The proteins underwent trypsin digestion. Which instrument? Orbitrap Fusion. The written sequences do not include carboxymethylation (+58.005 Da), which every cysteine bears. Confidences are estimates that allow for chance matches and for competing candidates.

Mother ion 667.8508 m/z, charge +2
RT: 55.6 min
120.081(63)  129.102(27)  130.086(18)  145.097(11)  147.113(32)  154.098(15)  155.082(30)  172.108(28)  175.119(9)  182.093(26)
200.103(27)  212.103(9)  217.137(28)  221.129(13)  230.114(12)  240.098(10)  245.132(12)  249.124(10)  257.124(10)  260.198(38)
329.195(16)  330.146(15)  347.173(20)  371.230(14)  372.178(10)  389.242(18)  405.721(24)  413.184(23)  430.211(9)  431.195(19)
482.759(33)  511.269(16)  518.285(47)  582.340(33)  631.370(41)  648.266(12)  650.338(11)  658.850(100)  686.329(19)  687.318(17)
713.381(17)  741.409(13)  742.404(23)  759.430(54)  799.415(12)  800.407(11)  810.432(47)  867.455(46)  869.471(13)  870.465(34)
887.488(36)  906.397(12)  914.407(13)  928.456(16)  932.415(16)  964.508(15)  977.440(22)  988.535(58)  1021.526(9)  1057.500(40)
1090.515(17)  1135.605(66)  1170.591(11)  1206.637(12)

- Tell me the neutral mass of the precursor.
  1333.687 Da [(m/z − 1.00728) × 2].

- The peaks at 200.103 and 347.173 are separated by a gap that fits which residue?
  Delta = 147.070; match: phenylalanine (F) (residue mass 147.068).

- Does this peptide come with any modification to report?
  No, nothing to report.

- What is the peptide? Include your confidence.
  {"QAFTQQIEELK": "99%"}

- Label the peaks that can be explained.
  [(120.081, "Imm-F"), (129.102, "y1-H2O"), (130.086, "y1-NH3"), (147.113, "y1"), (172.108, "a2"), (182.093, "b2-H2O"), (200.103, "b2"), (212.103, "TQ-H2O internal"), (221.129, "FT-CO internal"), (230.114, "TQ internal"), (249.124, "FT internal"), (257.124, "QQ internal"), (260.198, "y2"), (330.146, "b3-NH3"), (347.173, "b3"), (371.230, "y3-H2O"), (372.178, "IEE internal"), (389.242, "y3"), (430.211, "b4-H2O"), (431.195, "b4-NH3"), (518.285, "y4"), (631.370, "y5"), (658.850, "precursor-H2O 2+"), (686.329, "b6-H2O"), (687.318, "b6-NH3"), (742.404, "y6-NH3"), (759.430, "y6"), (799.415, "b7-H2O"), (869.471, "y7-H2O"), (870.465, "y7-NH3"), (887.488, "y7"), (928.456, "b8-H2O"), (988.535, "y8"), (1057.500, "b9-H2O"), (1135.605, "y9"), (1170.591, "b10-H2O"), (1206.637, "y10")]

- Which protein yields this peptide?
  Myosin-4 (MYH4, Q9TV62), residues 1308 to 1318; the same sequence is also encoded elsewhere (other genes: 14).

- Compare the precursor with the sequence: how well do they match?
  Compared with the calculated m/z (667.8512), the error amounts to -0.5 ppm.

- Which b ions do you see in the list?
  b2 and b3.